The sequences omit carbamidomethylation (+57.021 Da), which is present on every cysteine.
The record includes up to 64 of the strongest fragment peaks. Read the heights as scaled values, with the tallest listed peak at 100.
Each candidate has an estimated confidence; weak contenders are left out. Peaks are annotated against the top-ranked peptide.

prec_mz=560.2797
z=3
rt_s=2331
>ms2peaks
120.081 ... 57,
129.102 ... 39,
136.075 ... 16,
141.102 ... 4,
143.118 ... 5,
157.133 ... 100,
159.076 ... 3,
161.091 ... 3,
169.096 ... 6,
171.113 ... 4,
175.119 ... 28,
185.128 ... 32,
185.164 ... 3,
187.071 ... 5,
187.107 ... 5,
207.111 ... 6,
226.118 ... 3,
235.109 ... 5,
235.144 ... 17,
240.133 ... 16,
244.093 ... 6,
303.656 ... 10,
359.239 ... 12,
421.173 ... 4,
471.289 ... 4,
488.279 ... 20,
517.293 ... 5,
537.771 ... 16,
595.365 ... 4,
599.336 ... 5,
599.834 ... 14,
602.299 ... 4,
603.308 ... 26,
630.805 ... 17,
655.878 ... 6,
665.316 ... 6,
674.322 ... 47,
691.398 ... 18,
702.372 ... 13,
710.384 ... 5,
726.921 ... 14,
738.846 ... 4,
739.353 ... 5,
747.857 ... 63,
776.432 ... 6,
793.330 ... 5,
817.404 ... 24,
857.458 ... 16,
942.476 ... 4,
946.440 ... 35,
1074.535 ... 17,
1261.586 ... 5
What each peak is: [(175.12, "y(1)"), (359.24, "y(3)"), (488.28, "y(4)"), (603.31, "y(5)"), (702.37, "y(6)"), (817.40, "y(7)"), (946.44, "y(8)"), (1074.54, "y(9)"), (537.77, "y(9)++"), (602.30, "y(10)++"), (630.81, "y(11)++"), (674.32, "y(12)++"), (747.86, "y(13)++"), (185.13, "b(2)"), (665.32, "y(12)-H2O++"), (738.85, "y(13)-H2O++"), (739.35, "y(13)-NH3++"), (157.13, "a(2)"), (159.08, "int. GE-CO"), (187.07, "int. GE"), (207.11, "int. FS-CO"), (235.11, "int. FS"), (421.17, "int. FSGE"), (120.08, "immonium F")]
Likeliest peptide: AIFSGEKEDVDEALR
Confidence: very strong, 99%
Modifications: none
Chemical formula: C72H115N19O27
Bonds covered: 12 of 14
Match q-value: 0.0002
Neutral mass: 1677.817 Da

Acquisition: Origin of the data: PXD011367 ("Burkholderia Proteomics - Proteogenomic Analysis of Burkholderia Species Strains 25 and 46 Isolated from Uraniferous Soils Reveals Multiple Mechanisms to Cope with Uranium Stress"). Taxonomy: Burkholderia sp. H5.7(2011). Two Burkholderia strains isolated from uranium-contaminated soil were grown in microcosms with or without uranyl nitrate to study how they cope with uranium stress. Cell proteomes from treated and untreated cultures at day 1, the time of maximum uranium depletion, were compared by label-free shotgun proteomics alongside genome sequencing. For digestion, trypsin was used. The instrument used was Q Exactive.